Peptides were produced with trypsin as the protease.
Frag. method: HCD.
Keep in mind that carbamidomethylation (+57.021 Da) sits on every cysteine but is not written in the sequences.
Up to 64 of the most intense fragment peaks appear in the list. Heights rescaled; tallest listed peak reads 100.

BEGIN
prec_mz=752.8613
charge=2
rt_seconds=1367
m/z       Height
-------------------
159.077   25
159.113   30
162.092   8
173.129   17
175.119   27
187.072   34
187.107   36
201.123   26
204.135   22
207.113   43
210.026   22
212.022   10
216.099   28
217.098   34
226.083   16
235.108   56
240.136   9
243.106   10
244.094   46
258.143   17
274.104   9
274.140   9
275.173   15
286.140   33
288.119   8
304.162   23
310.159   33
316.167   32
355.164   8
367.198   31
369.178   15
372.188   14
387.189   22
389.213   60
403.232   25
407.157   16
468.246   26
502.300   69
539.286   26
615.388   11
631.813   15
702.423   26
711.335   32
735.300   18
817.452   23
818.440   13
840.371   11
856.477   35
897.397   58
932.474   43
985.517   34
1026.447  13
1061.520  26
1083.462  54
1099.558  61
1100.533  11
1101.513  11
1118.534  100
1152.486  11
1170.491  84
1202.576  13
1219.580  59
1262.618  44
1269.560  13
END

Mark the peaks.
y10 (1118.534); y4 (502.300); y3 (389.213); y11 (1219.580); y8 (932.474); b2 (187.072); b3 (286.140); y9 (1061.520); y6 (702.423); a2 (159.077); y7 (817.452); b4 (387.189); a3 (258.143); b4-H2O (369.178); y2 (275.173); y3-NH3 (372.188); y11-NH3 (1202.576); y5 (615.388); y10-H2O (1100.533); y10-NH3 (1101.513); internal TGE (288.119)

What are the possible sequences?
ADVTGEDDSLLNQK (0.99)